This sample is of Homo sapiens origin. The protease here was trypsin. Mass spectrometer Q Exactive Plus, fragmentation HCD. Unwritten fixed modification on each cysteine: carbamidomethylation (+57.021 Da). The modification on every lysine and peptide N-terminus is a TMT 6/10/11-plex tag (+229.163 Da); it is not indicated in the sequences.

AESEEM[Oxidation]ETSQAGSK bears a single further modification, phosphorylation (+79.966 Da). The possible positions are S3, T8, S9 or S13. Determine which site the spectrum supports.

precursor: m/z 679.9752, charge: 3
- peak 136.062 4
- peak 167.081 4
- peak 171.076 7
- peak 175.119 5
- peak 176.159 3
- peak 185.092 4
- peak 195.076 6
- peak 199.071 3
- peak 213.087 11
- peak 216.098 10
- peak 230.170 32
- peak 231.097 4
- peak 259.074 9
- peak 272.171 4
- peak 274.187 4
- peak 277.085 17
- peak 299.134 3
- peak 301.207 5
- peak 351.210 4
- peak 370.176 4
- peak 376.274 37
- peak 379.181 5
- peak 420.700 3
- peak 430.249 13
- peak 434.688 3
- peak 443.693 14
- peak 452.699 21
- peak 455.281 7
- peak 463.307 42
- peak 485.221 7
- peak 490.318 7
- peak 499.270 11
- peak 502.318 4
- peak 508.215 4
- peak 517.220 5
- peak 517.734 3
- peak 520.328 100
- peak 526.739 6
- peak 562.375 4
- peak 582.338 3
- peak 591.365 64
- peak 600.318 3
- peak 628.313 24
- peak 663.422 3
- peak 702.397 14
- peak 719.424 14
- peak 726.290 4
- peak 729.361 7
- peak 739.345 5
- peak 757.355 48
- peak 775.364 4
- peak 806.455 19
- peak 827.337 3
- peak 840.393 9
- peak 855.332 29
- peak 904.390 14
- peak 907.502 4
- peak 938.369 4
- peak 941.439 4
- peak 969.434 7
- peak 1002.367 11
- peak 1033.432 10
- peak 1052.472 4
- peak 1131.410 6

Modification at S3 explains b5 at 855.332, b6 at 1002.367 and b7 at 1131.410; modification at T8 does not. Ion evidence (y6 at 806.455, b5 at 855.332 and b6 at 1002.367) fits S3, not S9. The observation of y2 at 463.307, y3 at 520.328 and y4 at 591.365 is consistent with S3 and inconsistent with S13. S3 bears the modification, and the peptide is AES[Phospho]EEM[Oxidation]ETSQAGSK.

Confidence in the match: 0.99
Peaks accounted for: 213.09 = internal ET-H2O; 216.10 = internal SQ; 230.17 = tag ion; 231.10 = internal ET; 259.07 = internal EM[Oxidation]-H2O; 277.09 = internal EM[Oxidation]; 301.21 = b1; 351.21 = y5-H2O++; 376.27 = y1; 430.25 = b2; 463.31 = y2; 499.27 = b3-H3PO4; 502.32 = y3-H2O; 520.33 = y3; 591.37 = y4; 628.31 = b4-H3PO4; 702.40 = y5-NH3; 719.42 = y5; 726.29 = b4; 757.36 = b5-H3PO4; 806.46 = y6; 827.34 = a5; 855.33 = b5; 904.39 = b6-H3PO4; 907.50 = y7; 938.37 = b6-CH4SO; 1002.37 = b6; 1033.43 = b7-H3PO4; 1131.41 = b7